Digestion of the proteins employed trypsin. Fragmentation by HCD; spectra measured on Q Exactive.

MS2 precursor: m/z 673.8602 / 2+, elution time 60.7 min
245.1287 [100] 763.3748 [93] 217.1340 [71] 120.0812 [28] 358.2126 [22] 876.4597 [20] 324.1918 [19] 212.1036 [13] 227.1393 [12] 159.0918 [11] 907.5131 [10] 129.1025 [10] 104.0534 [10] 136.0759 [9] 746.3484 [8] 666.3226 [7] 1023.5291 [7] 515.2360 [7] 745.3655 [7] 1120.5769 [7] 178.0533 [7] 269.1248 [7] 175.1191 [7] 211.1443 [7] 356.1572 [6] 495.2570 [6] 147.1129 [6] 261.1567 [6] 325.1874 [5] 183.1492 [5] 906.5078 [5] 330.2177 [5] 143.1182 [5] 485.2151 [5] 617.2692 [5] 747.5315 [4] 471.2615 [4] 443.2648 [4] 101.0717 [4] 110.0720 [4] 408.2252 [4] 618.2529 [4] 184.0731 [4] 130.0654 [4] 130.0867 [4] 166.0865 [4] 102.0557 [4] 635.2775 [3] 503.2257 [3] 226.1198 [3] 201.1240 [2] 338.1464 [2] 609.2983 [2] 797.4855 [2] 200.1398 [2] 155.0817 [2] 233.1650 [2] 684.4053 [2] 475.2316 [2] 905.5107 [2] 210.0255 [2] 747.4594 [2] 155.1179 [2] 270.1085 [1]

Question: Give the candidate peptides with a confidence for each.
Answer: (+42.01)-ALPFLPGNSFNK
Reliability: very strong

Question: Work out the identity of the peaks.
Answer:
- 147.11: y1 +K
- 261.16: y2 +N
- 408.23: y3 +F
- 495.26: y4 +S
- 609.30: y5 +N
- 666.32: y6 +G
- 763.37: y7 +P
- 876.46: y8 +L
- 1023.53: y9 +F
- 1120.58: y10 +P
- 227.14: b2 +(+42.01)-AL
- 324.19: b3 +P
- 471.26: b4 +F
- 129.10: y1-H2O
- 130.09: y1-NH3
- 745.37: y7-H2O
- 746.35: y7-NH3
- 443.26: a4
- 269.12: int(PGN)
- 356.16: int(PGNS)
- 358.21: int(LPF)
- 503.23: int(PGNSF)
- 617.27: int(PGNSFN)
- 120.08: imm(F)

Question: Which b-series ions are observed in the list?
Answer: b2, b3 and b4.

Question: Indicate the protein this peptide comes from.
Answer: EF-hand domain-containing family member C2 (BOX15_Mlig019958g2, A0A267FRT0), residues 2 to 13; number of other genes with the same peptide: 3.

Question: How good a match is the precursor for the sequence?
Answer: The calculated m/z comes out at 673.8588, for an error of +2.1 ppm.